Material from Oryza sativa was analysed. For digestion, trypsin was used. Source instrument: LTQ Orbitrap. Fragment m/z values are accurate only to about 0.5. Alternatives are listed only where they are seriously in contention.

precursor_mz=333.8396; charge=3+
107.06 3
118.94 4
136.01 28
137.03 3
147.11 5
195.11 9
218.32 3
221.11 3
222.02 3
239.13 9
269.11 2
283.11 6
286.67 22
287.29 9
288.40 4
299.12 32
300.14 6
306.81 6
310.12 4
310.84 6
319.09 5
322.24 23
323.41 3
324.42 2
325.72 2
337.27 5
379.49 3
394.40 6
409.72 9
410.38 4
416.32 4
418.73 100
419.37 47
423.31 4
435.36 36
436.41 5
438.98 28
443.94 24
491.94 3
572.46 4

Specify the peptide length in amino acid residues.
7 amino acid residues.

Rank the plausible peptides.
YYTHLFR - 99%

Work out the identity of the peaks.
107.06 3 ?
118.94 4 ?
136.01 28 immonium Y
137.03 3 ?
147.11 5 ?
195.11 9 ?
218.32 3 ?
221.11 3 ?
222.02 3 ?
239.13 9 ?
269.11 2 ?
283.11 6 b4^2
286.67 22 y4^2
287.29 9 ?
288.40 4 ?
299.12 32 a2
300.14 6 ?
306.81 6 ?
310.12 4 ?
310.84 6 ?
319.09 5 ?
322.24 23 y2
323.41 3 ?
324.42 2 ?
325.72 2 ?
337.27 5 y5^2
379.49 3 ?
394.40 6 ?
409.72 9 y6-H2O^2
410.38 4 ?
416.32 4 ?
418.73 100 y6^2
419.37 47 ?
423.31 4 ?
435.36 36 y3
436.41 5 y3+i
438.98 28 ?
443.94 24 ?
491.94 3 ?
572.46 4 y4

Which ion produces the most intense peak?
That's y6^2 at m/z 418.73, in other words the last 6 residues (YTHLFR), charge 2+.